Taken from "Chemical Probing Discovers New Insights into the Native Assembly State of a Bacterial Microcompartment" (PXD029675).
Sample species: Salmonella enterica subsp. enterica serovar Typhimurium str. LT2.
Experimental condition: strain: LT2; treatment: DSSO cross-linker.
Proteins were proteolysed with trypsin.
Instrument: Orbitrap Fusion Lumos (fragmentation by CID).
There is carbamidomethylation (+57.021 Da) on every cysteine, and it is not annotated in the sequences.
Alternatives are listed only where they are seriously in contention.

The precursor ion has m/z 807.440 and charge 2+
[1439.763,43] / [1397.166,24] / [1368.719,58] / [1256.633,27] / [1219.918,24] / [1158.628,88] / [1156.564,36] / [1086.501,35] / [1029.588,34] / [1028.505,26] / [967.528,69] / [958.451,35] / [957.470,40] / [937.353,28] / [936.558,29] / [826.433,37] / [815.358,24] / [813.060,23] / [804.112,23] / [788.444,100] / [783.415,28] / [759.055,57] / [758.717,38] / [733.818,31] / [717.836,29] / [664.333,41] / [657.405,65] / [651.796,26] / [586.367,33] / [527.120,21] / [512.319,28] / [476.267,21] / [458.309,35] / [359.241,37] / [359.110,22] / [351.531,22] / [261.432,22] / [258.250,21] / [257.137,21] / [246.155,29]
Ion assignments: {"y2": 246.155, "y3": 359.241, "y4": 458.309, "y5": 586.367, "y6": 657.405, "y7": 788.444, "y9": 1029.588, "y10": 1158.628, "b7": 826.433, "b8": 957.470, "b9": 1028.505, "b10": 1156.564, "b12": 1368.719, "b13": 1439.763}
Shortlist:
#1 NELVEQIMAQVIAR: 0.99
PTMs: none; Theoretical neutral mass: 1612.8607 Da; Share of listed intensity explained: 46%; Observed mass: 1612.865 Da; Residues whose order the peaks leave open: N1-V4, Q6-I7